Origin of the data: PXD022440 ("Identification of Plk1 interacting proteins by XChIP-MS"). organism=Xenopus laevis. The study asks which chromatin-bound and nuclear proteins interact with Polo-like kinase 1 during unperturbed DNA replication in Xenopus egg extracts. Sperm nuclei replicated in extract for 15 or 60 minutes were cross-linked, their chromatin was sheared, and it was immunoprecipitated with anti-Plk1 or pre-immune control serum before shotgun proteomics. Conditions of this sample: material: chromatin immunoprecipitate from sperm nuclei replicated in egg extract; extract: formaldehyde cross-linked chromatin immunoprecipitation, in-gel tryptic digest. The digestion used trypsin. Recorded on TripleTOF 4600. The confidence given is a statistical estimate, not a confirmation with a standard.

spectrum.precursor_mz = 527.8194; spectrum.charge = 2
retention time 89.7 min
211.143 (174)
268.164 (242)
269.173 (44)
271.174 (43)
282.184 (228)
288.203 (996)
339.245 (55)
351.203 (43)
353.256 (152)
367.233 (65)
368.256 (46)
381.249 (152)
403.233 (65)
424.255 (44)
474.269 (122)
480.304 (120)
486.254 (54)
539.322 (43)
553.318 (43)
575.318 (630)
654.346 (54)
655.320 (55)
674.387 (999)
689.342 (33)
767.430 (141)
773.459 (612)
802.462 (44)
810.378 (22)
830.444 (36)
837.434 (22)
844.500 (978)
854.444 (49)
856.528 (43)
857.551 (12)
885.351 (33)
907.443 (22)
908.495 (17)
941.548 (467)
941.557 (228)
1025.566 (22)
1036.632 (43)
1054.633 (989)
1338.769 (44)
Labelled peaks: 288.203 [y2], 403.233 [y3], 474.269 [y4], 575.318 [y5], 674.387 [y6], 773.459 [y7], 844.500 [y8], 941.548 [y9], 211.143 [b2], 282.184 [b3], 381.249 [b4], 767.430 [b8], 271.174 [y2-NH3], 353.256 [a4], 1054.633 [parent], 539.322 [internal PAVVTA]
What it could be:
#1 LPAVVTADLR (99%)
Monoisotopic mass: 1053.6182 Da | Share of listed intensity explained: 82% | Bonds covered: 8 of 9 | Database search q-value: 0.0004 | Order not shown by the fragments: L9-R10